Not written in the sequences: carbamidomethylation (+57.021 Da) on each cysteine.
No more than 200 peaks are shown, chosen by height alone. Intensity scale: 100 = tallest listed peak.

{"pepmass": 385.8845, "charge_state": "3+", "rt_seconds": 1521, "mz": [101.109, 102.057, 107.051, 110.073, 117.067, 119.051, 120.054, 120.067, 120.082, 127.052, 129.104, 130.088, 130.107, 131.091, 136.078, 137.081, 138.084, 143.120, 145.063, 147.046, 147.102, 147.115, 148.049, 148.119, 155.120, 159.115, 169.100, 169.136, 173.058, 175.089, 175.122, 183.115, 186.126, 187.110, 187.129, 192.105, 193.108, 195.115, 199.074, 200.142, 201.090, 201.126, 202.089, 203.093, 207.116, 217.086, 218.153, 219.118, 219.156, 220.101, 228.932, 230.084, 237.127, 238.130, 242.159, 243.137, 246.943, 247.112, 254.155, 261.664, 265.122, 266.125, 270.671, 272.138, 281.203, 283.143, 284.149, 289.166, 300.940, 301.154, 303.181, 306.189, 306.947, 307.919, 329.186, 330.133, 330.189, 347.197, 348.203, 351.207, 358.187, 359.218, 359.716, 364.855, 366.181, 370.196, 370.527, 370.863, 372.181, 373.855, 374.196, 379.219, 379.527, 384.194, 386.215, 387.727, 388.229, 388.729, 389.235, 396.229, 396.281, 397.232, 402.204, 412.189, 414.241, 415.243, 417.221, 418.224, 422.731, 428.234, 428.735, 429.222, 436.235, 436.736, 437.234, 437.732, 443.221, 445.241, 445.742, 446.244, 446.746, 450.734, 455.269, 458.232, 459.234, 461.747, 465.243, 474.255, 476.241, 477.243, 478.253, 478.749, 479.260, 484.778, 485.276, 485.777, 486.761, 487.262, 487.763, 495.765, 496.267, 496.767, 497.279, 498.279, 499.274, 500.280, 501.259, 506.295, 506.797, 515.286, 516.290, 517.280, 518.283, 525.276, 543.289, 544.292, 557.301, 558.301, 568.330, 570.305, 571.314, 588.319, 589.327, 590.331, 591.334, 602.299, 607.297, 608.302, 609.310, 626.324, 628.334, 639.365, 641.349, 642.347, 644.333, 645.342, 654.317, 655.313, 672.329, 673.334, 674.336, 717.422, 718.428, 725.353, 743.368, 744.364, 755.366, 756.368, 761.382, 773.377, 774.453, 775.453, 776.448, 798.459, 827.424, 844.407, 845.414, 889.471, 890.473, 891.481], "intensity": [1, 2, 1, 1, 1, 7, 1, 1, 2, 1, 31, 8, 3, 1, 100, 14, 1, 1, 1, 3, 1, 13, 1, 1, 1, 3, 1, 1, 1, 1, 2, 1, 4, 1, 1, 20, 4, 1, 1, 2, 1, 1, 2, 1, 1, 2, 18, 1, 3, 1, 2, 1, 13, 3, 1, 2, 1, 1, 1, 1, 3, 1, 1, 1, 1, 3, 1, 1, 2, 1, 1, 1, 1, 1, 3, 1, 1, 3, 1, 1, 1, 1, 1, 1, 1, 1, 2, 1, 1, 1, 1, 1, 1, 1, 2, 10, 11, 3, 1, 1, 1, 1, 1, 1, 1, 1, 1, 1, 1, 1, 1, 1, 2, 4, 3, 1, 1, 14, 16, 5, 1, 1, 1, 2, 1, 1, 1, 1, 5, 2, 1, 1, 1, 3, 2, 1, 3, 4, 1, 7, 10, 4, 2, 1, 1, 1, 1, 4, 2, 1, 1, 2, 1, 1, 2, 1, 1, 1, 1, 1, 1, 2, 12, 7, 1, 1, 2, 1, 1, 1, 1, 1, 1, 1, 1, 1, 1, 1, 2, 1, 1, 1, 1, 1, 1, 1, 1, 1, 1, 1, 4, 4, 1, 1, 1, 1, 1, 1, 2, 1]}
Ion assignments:
- 175.122: y1 +R
- 289.166: y2 +N
- 517.280: y4 +EV
- 588.319: y5 +A
- 351.207: y6++ +I
- 798.459: y7 +P
- 506.295: y9++ +GR
- 145.063: b2 +GS
- 358.187: b4 +GR
- 568.330: b6 +PI
- 639.365: b7 +A
- 272.138: y2-NH3
- 499.274: y4-H2O
- 570.305: y5-H2O
- 127.052: b2-H2O
- 219.118: b5-H2O++
- 117.067: a2
- 102.057: immonium E
- 506.797: y9++ isotope
- 518.283: y4 isotope
Sequences that fit:
#1 GSGRPIAEVNR (prob. 0.90)
Chemical formula: C47H82N18O16 | Error: +13.9 ppm | Share of listed intensity explained: 4% | Precursor neutral mass: 1154.632 Da | Residues the ladder does not order: G1-S2, G3-R4, E8-V9

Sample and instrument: Experimental condition: material: bacterial cells; medium: meat simulation medium; time: exponential growth phase. The proteins were cleaved with trypsin. The fragmentation method was HCD, and the measurements were made on Q Exactive HF-X.